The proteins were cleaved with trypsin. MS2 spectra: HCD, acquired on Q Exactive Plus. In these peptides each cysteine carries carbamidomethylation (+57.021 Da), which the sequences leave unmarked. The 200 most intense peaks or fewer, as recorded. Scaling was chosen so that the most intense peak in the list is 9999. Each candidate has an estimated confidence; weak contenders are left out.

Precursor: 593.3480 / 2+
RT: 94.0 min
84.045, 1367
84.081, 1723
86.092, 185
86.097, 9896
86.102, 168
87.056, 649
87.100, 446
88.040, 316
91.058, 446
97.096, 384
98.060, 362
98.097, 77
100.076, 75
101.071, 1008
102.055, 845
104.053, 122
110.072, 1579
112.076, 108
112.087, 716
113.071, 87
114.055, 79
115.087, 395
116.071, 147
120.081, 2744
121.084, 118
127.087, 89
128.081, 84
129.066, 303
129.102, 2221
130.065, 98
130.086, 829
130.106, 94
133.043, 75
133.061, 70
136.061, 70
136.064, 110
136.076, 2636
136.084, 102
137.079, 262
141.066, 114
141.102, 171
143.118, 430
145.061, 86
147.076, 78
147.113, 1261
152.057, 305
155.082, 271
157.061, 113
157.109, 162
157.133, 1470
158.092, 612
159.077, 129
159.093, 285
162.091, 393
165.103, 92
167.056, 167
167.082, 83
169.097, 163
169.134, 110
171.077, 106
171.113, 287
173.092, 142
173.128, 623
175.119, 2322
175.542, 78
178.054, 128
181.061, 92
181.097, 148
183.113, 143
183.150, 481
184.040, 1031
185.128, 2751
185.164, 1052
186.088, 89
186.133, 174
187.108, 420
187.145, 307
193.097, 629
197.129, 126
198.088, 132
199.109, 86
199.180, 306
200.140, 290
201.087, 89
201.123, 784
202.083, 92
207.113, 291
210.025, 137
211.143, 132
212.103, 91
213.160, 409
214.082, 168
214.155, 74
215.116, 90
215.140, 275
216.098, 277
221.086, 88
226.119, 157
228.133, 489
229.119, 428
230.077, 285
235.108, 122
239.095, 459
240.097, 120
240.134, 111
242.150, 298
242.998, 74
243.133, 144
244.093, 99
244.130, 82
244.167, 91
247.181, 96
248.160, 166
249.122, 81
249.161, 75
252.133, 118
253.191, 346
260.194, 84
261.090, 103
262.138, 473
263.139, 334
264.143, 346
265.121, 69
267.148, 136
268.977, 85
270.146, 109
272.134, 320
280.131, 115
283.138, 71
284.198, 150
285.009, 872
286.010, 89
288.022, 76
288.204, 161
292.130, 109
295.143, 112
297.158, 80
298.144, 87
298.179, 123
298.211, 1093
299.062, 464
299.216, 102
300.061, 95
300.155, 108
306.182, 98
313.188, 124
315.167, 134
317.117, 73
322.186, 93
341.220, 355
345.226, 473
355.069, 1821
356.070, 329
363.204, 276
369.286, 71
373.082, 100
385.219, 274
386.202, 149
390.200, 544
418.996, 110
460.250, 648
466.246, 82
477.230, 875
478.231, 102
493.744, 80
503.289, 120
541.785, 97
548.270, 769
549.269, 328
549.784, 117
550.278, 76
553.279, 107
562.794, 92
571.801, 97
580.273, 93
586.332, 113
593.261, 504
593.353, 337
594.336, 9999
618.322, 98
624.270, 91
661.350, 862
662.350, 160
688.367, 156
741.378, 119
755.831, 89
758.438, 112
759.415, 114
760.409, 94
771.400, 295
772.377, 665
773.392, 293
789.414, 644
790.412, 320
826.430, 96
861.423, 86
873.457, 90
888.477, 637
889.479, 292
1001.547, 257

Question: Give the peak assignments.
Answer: y1 +K at 147.113, y2 +D at 262.138, y4 +GA at 390.200, y5 +S at 477.230, y6 +A at 548.270, y7 +L at 661.350, y8 +Q at 789.414, y9 +V at 888.477, y10 +L at 1001.547, b2 +LA at 185.128, b3 +L at 298.211, y1-H2O at 129.102, y1-NH3 at 130.086, y2-H2O at 244.130, y3-H2O at 315.167, y8-H2O at 771.400, y8-NH3 at 772.377, y8-H2O²⁺ at 386.202, a2 at 157.133, ASG-H2O internal at 198.088, ASG internal at 216.098, GAD internal at 244.093, ALV internal at 284.198, QLA internal at 313.188, LVQ internal at 341.220, imm Q-NH3 at 84.045, imm K-NH3 at 84.081, imm L/I at 86.097, imm D at 88.040, imm Q at 101.071, imm L/I+i at 87.100, y1-H2O+i at 130.106, b2+i at 186.133, b3+i at 299.216, y5+i at 478.231, y6+i at 549.269, y7+i at 662.350, y8+i at 790.412, y9+i at 889.479

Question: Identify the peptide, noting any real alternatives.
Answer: LALVQLASGADK, 99%